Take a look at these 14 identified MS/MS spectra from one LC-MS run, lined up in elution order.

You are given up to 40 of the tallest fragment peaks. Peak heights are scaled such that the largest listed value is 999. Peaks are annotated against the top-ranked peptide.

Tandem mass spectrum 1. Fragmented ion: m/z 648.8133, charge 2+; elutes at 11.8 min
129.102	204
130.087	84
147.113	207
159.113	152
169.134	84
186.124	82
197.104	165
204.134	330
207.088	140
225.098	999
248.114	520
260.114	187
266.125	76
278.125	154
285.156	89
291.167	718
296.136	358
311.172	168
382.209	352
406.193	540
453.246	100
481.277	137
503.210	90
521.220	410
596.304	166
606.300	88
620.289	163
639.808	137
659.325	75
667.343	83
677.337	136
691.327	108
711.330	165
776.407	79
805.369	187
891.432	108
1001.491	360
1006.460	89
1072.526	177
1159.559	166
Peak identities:
129.10	y1-H2O
130.09	y1-NH3
147.11	y1
186.12	y2-H2O
197.10	a2
204.13	y2
207.09	b2-H2O
225.10	b2
278.13	b3-H2O
285.16	internal VNA
291.17	y3
296.14	b3
311.17	internal PVN
382.21	internal APVN
406.19	y4
481.28	internal PVNAV
503.21	y5-H2O
521.22	y5
596.30	internal PVNAVD
606.30	b6
620.29	y6
639.81	p-H2O^2
659.33	b7-H2O
677.34	b7
691.33	y7
776.41	b8
805.37	y8
891.43	b9
1001.49	y10
1006.46	b10
1072.53	y11
1159.56	y12
Best match: HSAPVNAVDN(+0.98)SGK
ID confidence: 0.99
Could also be: none

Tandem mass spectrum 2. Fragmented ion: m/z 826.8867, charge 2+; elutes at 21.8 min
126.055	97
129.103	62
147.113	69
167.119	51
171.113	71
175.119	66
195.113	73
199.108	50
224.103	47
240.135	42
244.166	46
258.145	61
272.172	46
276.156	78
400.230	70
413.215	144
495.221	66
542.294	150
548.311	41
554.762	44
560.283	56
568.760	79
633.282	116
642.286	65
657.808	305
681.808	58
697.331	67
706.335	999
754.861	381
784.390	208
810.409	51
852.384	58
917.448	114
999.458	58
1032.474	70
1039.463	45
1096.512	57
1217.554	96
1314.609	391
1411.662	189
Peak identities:
129.10	y1-H2O
147.11	y1
167.12	internal PP-CO
195.11	internal PP
224.10	b2-H2O
258.15	y2-H2O
276.16	y2
413.22	y3
495.22	internal PPGQD
560.28	y4
657.81	y11^2
697.33	y12-H2O^2
706.34	y12^2
754.86	y13^2
917.45	y7
1032.47	y8
1217.55	y10
1314.61	y11
1411.66	y12
Best match: (+43.01)-TPPPGQDTQQFHEK
ID confidence: 0.99
Could also be: none

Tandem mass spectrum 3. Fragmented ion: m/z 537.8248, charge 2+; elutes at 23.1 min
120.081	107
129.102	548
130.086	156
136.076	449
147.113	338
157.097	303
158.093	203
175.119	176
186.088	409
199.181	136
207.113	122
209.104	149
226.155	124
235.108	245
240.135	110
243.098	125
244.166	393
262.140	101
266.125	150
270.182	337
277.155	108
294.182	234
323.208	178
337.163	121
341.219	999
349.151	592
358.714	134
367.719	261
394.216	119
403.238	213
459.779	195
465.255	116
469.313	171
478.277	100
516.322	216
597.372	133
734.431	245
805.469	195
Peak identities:
129.10	a1
130.09	y1-NH3
147.11	y1
157.10	b1
209.10	internal AH
226.16	y2-H2O
244.17	y2
266.13	internal HQ
270.18	b2
323.21	b3-H2O
337.16	internal AHQ
341.22	b3
358.71	b6-H2O^2
367.72	b6^2
403.24	y7^2
459.78	y8^2
465.26	internal AHQK
469.31	y4
478.28	b4
597.37	y5
734.43	b6
805.47	y7
Best match: (+43.01)-LLAHQKPPK
ID confidence: 0.99
Could also be: none

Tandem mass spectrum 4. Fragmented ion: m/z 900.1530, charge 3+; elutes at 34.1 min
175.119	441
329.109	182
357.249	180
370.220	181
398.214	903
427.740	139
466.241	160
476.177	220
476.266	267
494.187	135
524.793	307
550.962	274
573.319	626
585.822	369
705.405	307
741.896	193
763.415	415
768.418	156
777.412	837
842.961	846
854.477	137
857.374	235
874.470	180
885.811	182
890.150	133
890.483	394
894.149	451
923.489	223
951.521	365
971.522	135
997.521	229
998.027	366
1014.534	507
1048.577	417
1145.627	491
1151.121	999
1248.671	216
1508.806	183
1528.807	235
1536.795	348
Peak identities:
175.12	y1
370.22	a4
398.21	b4
427.74	y8^2
466.24	internal PPDR
476.27	y9^2
524.79	y10^2
573.32	y11^2
585.82	b11^2
705.41	b7
741.90	b15^2
777.41	b16^2
842.96	y17^2
854.48	y8
874.47	b18^2
894.15	p-H2O^3
951.52	y9
971.52	b20^2
997.52	y20^2
998.03	y20^2 M+1
1014.53	b10
1048.58	y10
1145.63	y11
1151.12	y23^2
1528.81	y16
1536.80	b16-NH3
Best match: SGPRPPLPPDRPSAGAPPPPPPSTSIR
ID confidence: 0.90
Could also be: none

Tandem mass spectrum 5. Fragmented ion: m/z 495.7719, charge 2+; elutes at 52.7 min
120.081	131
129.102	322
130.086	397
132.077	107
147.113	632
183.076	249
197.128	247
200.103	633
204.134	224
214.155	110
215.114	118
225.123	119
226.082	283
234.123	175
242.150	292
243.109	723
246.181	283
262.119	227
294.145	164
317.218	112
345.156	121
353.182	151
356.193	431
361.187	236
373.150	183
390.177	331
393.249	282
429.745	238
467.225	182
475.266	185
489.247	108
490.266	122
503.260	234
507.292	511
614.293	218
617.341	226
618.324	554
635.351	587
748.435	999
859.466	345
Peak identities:
120.08	Imm-F
129.10	y1-H2O
130.09	y1-NH3
147.11	y1
214.16	internal QL-CO
215.11	a2
226.08	b2-NH3
234.12	internal NF-CO
242.15	internal QL
243.11	b2
246.18	y2
262.12	internal NF
356.19	b3
361.19	internal NFV
390.18	internal QNF
393.25	y3
467.23	b4-NH3
489.25	internal QNFV
490.27	y4-NH3
503.26	internal LQNF
507.29	y4
618.32	y5-NH3
635.35	y5
748.44	y6
859.47	y7-NH3
Best match: (+43.01)-AQLQNFVK
ID confidence: 0.99
Could also be: none

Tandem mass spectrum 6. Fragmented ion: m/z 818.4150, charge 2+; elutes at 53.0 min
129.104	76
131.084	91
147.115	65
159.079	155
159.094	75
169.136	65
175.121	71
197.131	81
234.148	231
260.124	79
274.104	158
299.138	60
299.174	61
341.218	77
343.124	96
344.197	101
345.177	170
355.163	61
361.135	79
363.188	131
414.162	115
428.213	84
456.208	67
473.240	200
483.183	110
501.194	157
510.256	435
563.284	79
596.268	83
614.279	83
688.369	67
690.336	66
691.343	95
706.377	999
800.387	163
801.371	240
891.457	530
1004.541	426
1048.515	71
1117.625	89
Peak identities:
131.08	a2
147.12	y1
159.08	b2
234.15	y2
260.12	b3
274.10	internal TGN(+0.98)
299.14	b4-H2O
344.20	internal PVF
345.18	y3-H2O
361.14	internal TGN(+0.98)S
363.19	y3
414.16	b5-H2O
473.24	internal PVFE
501.19	b6-H2O
510.26	y4
614.28	b7-H2O
688.37	y6-H2O
706.38	y6
891.46	y8
1004.54	y9
1117.63	y10
Best match: SATGN(+0.98)SILGQPVFESK
ID confidence: 0.99
Could also be: none

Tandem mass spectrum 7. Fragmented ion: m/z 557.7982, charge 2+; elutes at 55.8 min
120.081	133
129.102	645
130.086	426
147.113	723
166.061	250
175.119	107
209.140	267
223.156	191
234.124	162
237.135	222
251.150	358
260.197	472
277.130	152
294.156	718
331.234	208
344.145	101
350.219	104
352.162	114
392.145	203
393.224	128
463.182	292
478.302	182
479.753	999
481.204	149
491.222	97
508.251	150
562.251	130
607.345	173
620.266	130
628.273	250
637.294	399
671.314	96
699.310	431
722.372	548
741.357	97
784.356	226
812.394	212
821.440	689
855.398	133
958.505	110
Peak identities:
120.08	Imm-F
129.10	a1
130.09	y1-NH3
147.11	y1
209.14	internal HV-CO
237.14	internal HV
260.20	y2
294.16	b2
331.23	y3
344.15	internal VDE
352.16	internal HVD
392.15	internal DEF
393.22	b3
463.18	internal DEFA
478.30	y4
479.75	y8^2
481.20	internal HVDE
508.25	b4
607.35	y5
637.29	b5
722.37	y6
784.36	b6
821.44	y7
855.40	b7
958.51	y8
Best match: (+43.01)-IHVDEFALK
ID confidence: 0.99
Could also be: none

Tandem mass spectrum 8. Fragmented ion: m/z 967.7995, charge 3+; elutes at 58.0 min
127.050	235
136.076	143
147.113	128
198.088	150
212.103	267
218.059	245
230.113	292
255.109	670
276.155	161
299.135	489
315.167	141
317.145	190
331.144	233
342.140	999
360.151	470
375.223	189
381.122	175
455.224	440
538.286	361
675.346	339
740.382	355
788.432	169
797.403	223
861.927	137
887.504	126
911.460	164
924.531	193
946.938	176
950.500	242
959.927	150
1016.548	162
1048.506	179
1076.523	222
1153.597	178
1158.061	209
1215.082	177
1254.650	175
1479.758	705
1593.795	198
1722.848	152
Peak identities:
136.08	Imm-Y
147.11	y1
212.10	internal NP
218.06	internal GC(+57.02)
230.11	internal QT
255.11	b2-H2O
276.16	y2
315.17	internal SLN
331.14	internal GC(+57.02)I
342.14	b3-H2O
360.15	b3
375.22	y3
381.12	internal YGC(+57.02)
455.22	b4-H2O
538.29	y4
675.35	y5
740.38	y12^2
788.43	y6
797.40	y13^2
861.93	y14^2
887.50	y7
911.46	y15^2
1016.55	y8
1076.52	y18^2
1153.60	y9
1158.06	y19^2
1215.08	y20^2
1254.65	y10
1479.76	y12
1593.80	y13
1722.85	y14
Best match: (+43.01)-TQSLNYGC(+57.02)IVENPQTHEVLHYVEK
ID confidence: 0.99
Could also be: none

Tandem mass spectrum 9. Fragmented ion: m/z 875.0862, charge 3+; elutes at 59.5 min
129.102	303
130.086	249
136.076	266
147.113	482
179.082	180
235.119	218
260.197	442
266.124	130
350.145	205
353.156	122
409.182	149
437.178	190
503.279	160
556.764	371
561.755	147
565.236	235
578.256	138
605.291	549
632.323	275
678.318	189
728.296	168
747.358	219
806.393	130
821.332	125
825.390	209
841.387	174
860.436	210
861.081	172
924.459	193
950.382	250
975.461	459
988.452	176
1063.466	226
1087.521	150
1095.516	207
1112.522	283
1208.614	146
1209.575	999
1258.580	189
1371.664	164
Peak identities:
129.10	y1-H2O
130.09	y1-NH3
136.08	Imm-Y
147.11	y1
179.08	a1
235.12	internal PH
260.20	y2
266.12	internal HQ
350.15	internal PHD
353.16	internal SHQ
437.18	internal PDSH
503.28	y4
556.76	y9^2
565.24	internal PDSHQ
578.26	internal PHDID
605.29	y10^2
632.32	y5
678.32	internal PDSHQL
747.36	y6
806.39	y21^3
860.44	y7
975.46	y8
1112.52	y9
1209.58	y10
Best match: (+43.01)-YPDSHQLFVGNLPHDIDENELK
ID confidence: 0.90
Could also be: none

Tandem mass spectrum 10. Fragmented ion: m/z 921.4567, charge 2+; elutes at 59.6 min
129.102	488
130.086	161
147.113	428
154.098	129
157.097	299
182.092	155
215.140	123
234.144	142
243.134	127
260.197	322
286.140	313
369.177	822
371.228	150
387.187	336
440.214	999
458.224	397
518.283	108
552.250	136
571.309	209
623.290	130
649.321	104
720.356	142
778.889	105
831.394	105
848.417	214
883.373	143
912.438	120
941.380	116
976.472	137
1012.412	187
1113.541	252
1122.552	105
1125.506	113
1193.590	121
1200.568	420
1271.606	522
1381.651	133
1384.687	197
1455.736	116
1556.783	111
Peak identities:
129.10	a1
130.09	y1-NH3
147.11	y1
157.10	b1
215.14	internal EL-CO
243.13	internal EL
260.20	y2
286.14	b2
369.18	b3-H2O
371.23	y3-H2O
387.19	b3
440.21	b4-H2O
458.22	b4
518.28	y4
571.31	b5
649.32	y5
720.36	y6
778.89	y14^2
831.39	y7-NH3
848.42	y7
976.47	y8
1113.54	y9
1122.55	b10
1193.59	b11
1200.57	y10
1271.61	y11
1384.69	y12
1455.74	y13
1556.78	y14
Best match: (+43.01)-LETAIASHQQAMEELK
ID confidence: 0.99
Could also be: none

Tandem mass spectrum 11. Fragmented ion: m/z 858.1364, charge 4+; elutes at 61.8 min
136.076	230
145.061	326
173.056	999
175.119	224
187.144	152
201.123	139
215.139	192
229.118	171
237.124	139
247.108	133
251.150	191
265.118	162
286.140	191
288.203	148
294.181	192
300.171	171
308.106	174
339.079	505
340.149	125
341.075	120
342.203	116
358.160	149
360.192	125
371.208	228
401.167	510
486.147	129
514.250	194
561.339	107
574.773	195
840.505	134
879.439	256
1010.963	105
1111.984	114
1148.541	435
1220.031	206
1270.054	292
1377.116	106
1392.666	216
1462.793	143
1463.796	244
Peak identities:
136.08	Imm-Y
145.06	a1
173.06	b1
187.14	internal TL-CO
201.12	internal LD-CO
215.14	internal TL
229.12	internal LD
237.12	internal YT-CO
247.11	internal YT-H2O
265.12	internal YT
286.14	b2
294.18	y2
342.20	internal LDI
401.17	b3
514.25	b4
561.34	y5
574.77	y11^2
879.44	y8
1148.54	y11
1270.05	y23^2
1377.12	y25^2
1392.67	y13
Best match: (+43.01)-ELDIYTLTSESDSHHEHPFPGDGC(+57.02)TGPIFK
ID confidence: 0.90
Could also be: none

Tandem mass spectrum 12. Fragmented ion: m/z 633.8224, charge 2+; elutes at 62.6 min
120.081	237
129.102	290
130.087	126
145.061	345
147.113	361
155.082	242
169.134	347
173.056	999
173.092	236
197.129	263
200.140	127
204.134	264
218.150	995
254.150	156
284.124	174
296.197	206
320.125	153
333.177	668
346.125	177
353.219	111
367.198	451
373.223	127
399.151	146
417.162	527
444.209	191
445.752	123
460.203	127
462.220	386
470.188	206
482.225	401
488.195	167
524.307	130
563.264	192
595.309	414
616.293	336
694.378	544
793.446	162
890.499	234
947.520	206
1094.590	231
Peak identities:
120.08	Imm-F
129.10	y1-H2O
130.09	y1-NH3
145.06	a1
147.11	y1
155.08	internal GP
169.13	internal PV-CO
173.06	b1
197.13	internal PV
204.13	y2
254.15	internal GPV
296.20	internal PVV
320.13	b2
353.22	internal GPVV
367.20	y3
445.75	y8^2
482.23	y4
524.31	internal PVVID
595.31	y5
694.38	y6
793.45	y7
890.50	y8
947.52	y9
1094.59	y10
Best match: (+43.01)-EFGPVVIDYGK
ID confidence: 0.99
Could also be: none

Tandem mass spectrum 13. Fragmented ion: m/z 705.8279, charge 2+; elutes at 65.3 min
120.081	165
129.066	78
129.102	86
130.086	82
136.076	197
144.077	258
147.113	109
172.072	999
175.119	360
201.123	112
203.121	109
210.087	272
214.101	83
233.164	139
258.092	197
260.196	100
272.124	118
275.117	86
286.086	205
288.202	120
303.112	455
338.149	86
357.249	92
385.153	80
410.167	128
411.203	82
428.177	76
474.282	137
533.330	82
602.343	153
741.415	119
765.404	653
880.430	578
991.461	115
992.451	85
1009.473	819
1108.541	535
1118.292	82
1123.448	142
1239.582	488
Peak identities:
136.08	Imm-Y
144.08	a1
172.07	b1
175.12	y1
275.12	a2
286.09	b2-NH3
288.20	y2
303.11	b2
385.15	b3-NH3
474.28	y3
602.34	y4
765.40	y5
880.43	y6
991.46	y7-H2O
992.45	y7-NH3
1009.47	y7
1108.54	y8
1123.45	b8
1239.58	y9
Best match: (+43.01)-QMVEDYQWLR
ID confidence: 0.99
Could also be: none

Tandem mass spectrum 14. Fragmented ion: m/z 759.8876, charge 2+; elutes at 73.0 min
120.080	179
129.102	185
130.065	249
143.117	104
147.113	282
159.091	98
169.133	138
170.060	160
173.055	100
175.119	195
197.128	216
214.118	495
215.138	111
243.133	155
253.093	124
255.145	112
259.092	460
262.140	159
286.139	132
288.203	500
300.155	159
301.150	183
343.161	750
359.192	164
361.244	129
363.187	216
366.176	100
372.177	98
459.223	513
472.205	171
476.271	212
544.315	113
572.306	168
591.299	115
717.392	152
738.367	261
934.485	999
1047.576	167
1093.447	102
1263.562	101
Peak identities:
120.08	Imm-F
129.10	y1-H2O
147.11	y1
169.13	internal PV-CO
197.13	internal PV
214.12	b2
215.14	internal LE-CO
243.13	internal LE
259.09	internal EE
343.16	b3
363.19	y3
372.18	internal LEE
459.22	internal PVFD
472.21	b4
476.27	y4
572.31	internal PVFDI
591.30	y5
738.37	y6
934.49	y8
1047.58	y9
Best match: (+43.01)-GLEEIPVFDISEK
ID confidence: 0.99
Could also be: none

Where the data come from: The analysed material came from Homo sapiens. Sample conditions: clinical group: histologically normal; time: adult; material: CD4+ T cells; extract: basic reversed-phase peptide fractionation; method: basic reversed-phase fractionation, LTQ Orbitrap Elite; fraction: 06. The protein sample was treated with trypsin for digestion. Fragmentation used: HCD.